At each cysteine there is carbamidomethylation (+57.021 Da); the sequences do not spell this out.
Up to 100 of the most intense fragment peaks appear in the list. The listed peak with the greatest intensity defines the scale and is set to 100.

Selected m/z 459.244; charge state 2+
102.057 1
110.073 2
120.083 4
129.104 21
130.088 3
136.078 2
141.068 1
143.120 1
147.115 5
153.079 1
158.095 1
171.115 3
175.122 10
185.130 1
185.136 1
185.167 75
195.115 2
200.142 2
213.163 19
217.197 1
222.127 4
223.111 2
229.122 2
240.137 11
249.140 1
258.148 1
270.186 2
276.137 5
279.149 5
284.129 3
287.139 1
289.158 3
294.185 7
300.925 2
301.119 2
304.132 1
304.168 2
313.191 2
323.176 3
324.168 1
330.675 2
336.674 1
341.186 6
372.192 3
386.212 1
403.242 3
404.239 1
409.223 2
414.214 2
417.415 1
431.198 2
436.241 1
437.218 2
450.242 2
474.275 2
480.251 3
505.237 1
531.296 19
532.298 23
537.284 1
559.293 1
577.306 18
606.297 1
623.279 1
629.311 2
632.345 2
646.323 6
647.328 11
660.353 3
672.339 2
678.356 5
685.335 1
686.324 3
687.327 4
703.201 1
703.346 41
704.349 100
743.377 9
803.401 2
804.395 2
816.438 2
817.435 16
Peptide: (-17.03)-QKTPGEFK - 0.99
Formula: C42H64N10O13 | Calculated monoisotopic mass: 916.4654 Da | Cleavages seen: 5 of 7 | Species: Carnobacterium maltaromaticum
Peak identities: Imm-E = 102.057 | Imm-F = 120.083 | y1-H2O+ = 129.104 | y1-NH3+ = 130.088 | y1+ = 147.115 | b2-H2O+ = 222.127 | b2-NH3+ = 223.111 | b2+ = 240.137 | y5++ = 289.158 | y2+ = 294.185 | a3+ = 313.191 | b3-H2O+ = 323.176 | y6-H2O++ = 330.675 | b3+ = 341.186 | prec-H2O++ = 450.242 | y4+ = 480.251 | y5-H2O+ = 559.293 | y5+ = 577.306 | b6-H2O+ = 606.297 | y6+ = 678.356

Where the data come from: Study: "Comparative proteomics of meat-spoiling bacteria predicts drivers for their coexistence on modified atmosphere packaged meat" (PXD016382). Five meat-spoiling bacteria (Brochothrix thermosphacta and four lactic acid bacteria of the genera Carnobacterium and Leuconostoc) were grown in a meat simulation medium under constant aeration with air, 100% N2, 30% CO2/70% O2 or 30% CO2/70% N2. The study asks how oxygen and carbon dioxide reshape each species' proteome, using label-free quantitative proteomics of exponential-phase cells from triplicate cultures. Recorded for this sample: material: bacterial cells; medium: meat simulation medium; time: exponential growth phase. Digested with trypsin. Acquisition: HCD on Q Exactive HF-X.